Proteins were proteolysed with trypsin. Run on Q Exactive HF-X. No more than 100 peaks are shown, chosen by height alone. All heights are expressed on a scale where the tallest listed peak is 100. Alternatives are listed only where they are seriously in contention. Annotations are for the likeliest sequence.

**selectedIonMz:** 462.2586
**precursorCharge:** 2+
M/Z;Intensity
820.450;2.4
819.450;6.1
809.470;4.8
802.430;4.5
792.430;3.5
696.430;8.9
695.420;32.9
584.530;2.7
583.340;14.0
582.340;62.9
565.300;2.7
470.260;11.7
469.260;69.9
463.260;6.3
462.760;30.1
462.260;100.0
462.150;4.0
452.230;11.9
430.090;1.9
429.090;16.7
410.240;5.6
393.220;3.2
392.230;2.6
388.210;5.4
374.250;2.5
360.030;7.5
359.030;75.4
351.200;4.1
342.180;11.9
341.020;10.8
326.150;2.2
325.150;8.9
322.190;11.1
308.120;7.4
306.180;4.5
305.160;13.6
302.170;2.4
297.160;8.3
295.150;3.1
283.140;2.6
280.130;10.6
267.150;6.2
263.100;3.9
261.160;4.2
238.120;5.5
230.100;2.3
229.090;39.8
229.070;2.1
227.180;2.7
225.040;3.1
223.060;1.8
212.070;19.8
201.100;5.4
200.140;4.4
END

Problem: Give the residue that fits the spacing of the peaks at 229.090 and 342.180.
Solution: The step is 113.090; leucine or isoleucine (L/I) has residue mass 113.084 and matches it.

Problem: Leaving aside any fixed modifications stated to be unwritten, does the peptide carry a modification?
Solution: Nope.

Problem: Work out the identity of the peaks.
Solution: 201.100 (a2); 212.070 (b2-NH3); 229.090 (b2); 261.160 (internal IF); 305.160 (y2-NH3); 322.190 (y2); 325.150 (b3-NH3); 326.150 (b3-NH3 isotope); 342.180 (b3); 452.230 (y3-NH3); 462.260 (precursor 2+); 462.760 (precursor 2+ isotope); 463.260 (precursor 2+ 2nd isotope); 469.260 (y3); 470.260 (y3 isotope); 582.340 (y4); 583.340 (y4 isotope); 695.420 (y5); 792.430 (y6-NH3); 809.470 (y6)

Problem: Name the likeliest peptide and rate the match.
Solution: {"NNLIFFR": "99%"}

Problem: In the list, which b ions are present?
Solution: b2 and b3.

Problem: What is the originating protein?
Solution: Cytochrome P450 4A2 (Cyp4a2, P20816), residues 219 to 225 (not unique: other genes encoding it, 1).